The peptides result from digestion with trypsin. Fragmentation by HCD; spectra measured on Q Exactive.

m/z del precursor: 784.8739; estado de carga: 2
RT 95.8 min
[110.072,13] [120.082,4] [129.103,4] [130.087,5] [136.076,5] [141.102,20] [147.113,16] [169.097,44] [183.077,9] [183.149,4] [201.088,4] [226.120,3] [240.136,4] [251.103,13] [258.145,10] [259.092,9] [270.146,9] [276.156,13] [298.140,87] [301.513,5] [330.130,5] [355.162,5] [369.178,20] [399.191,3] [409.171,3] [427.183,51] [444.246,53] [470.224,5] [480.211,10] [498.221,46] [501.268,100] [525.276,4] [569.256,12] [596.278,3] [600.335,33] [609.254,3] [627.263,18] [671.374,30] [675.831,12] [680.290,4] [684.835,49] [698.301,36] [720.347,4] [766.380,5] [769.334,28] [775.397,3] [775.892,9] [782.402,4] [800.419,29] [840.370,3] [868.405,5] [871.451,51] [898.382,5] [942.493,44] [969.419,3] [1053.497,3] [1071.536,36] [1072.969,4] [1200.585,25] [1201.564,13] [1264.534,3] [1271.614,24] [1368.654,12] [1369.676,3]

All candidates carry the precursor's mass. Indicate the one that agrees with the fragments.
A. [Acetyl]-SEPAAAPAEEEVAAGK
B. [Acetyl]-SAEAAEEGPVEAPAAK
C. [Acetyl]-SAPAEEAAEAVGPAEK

(C)
The number of matched b and y ions is 7 for A, 6 for B and 23 for C.

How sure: confident
Interpreted peaks: 129.103: y(1)-H2O | 130.087: y(1)-NH3 | 141.102: internal-AP-CO | 147.113: y(1) | 169.097: internal-AP | 183.077: b(2)-H2O | 201.088: b(2) | 226.120: internal-GPA | 240.136: internal-APA | 258.145: y(2)-H2O | 259.092: internal-EE | 270.146: a(3) | 276.156: y(2) | 298.140: b(3) | 330.130: internal-AEE | 355.162: internal-GPAE | 369.178: b(4) | 427.183: internal-PAEE | 444.246: y(4) | 470.224: a(5) | 480.211: b(5)-H2O | 498.221: b(5) | 501.268: y(5) | 569.256: internal-PAEEAA | 600.335: y(6) | 609.254: b(6)-H2O | 627.263: b(6) | 671.374: y(7) | 675.831: y(14)-H2O 2+ | 680.290: b(7)-H2O | 684.835: y(14) 2+ | 698.301: b(7) | 769.334: b(8) | 782.402: y(8)-H2O | 800.419: y(8) | 871.451: y(9) | 898.382: b(9) | 942.493: y(10) | 969.419: b(10) | 1071.536: y(11) | 1200.585: y(12) | 1271.614: y(13) | 1368.654: y(14)